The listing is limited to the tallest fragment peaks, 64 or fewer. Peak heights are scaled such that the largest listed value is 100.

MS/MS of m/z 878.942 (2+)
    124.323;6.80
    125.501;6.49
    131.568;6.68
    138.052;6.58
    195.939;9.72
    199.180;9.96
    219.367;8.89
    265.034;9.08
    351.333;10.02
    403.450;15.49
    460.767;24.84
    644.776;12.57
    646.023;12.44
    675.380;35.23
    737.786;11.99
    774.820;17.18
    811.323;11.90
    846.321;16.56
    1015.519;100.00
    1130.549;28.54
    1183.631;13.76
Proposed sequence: ILEDGVDPDQPGFVQK - low
Ion assignments:
  675.380 y6
  1015.519 y9
  1130.549 y10
  199.180 a2

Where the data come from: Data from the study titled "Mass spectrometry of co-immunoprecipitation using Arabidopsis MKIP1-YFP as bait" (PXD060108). Origin (species): Arabidopsis thaliana. Sample details: strain: Col-0; extract: anti-YFP co-immunoprecipitate. Proteins were subjected to digestion with trypsin. Mass spectrometer: Q Exactive. Processing: isotope clusters collapsed and converted to charge 1; other peaks left as measured.